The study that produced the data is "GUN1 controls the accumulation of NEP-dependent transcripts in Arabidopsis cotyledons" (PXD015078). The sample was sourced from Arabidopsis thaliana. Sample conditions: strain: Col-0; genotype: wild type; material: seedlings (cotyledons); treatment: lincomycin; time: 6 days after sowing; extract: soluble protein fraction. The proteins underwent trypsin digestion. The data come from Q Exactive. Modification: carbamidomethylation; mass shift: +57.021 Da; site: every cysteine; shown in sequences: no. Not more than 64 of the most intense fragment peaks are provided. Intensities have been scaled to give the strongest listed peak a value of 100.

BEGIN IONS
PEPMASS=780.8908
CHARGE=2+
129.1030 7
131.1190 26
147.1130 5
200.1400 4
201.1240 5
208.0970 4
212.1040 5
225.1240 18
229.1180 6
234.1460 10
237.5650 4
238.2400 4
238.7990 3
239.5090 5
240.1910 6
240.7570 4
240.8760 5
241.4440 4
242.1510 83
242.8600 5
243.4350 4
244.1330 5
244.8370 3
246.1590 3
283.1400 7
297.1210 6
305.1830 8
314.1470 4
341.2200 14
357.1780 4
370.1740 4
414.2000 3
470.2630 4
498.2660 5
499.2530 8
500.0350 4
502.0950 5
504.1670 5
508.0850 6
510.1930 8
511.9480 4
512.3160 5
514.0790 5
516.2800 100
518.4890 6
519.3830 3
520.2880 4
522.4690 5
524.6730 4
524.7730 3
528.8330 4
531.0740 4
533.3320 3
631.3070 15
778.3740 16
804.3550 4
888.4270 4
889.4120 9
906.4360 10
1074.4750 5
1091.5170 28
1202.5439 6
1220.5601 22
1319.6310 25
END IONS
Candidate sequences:
1. LQVEGQQFDPNASK	almost certain, 99%
PTMs: none; Calculated mass: 1559.7580 Da; Intensity explained: 70%; Order not fixed by the main ion series: L1-Q2, G5-Q6, P10-N11
Peak annotations: 147.11 y1; 234.15 y2; 305.18 y3; 516.28 y5; 631.31 y6; 778.37 y7; 906.44 y8; 1091.52 y10; 1220.56 y11; 1319.63 y12; 242.15 b2; 341.22 b3; 470.26 b4; 129.10 y1-H2O; 498.27 y5-H2O; 499.25 y5-NH3; 888.43 y8-H2O; 889.41 y8-NH3; 1202.54 y11-H2O; 225.12 b2-NH3; 201.12 internal VE-CO; 212.10 internal PN; 229.12 internal VE; 283.14 internal PNA; 314.15 internal GQQ; 357.18 internal QVE; 370.17 internal PNAS; 414.20 internal QVEG